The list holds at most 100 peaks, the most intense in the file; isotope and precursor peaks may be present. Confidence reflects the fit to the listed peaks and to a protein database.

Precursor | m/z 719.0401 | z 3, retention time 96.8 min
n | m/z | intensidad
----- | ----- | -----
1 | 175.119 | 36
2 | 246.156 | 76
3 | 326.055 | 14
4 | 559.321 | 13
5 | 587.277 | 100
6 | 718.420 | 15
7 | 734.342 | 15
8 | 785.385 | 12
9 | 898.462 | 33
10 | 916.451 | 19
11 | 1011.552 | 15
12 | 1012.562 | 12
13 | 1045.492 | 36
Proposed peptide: MAKPEEVLIVENDQGEVVR (90%)
Mods: none; Monoisotopic mass: 2154.0991 Da; Precursor mass error: -0.3 ppm; Share of listed intensity explained: 45%; Cleavages seen: 7 of 18; Protein's organism: Caenorhabditis elegans; Observed mass: 2154.098 Da; Order not fixed by the main ion series: M1-V7, N12-Q14, G15-V18
Fragment annotation: 175.12 [y1], 559.32 [y5], 785.39 [b7], 898.46 [b8], 916.45 [y8], 1011.55 [b9], 1012.56 [b9 iso1], 1045.49 [y9]

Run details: The material is from Caenorhabditis elegans. Sample details: material: whole animals, neuronal proteins labelled by TurboID; genotype: pkc-1(nj3) loss of function; pan-neuronal TurboID; time: young adult; extract: streptavidin-enriched proteins, total peptides. Enzyme: trypsin. The measurements used Q Exactive HF as the mass spectrometer and HCD for fragmentation.